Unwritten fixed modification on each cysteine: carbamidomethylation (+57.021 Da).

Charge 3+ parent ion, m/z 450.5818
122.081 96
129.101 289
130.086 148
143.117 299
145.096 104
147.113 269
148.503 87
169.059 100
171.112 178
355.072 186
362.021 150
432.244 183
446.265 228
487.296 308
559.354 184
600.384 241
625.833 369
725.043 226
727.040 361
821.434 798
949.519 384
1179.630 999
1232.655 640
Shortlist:
1. VATEKDFLEAVK (prob. 99%)
PTMs: none; Calculated mass: 1348.7238 Da; Share of listed intensity explained: 70%; Bond coverage: 7 of 11; Source protein: 26S proteasome regulatory subunit 7 (Rpt1, Q7KMQ0); Residues: 403-414; Observed mass: 1348.724 Da; Stretches of unproven order: T3-E4, D6-F7, E9-V11
Annotation: 147.113 (y1), 446.265 (y4), 559.354 (y5), 821.434 (y7), 949.519 (y8), 1179.630 (y10), 625.833 (y11^2), 171.112 (b2), 129.101 (y1-H2O), 130.086 (y1-NH3), 1232.655 (y11-H2O), 143.117 (a2)

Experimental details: The analysed material came from Drosophila melanogaster. Proteolysis: trypsin. Analysis was carried out on Orbitrap Fusion Lumos.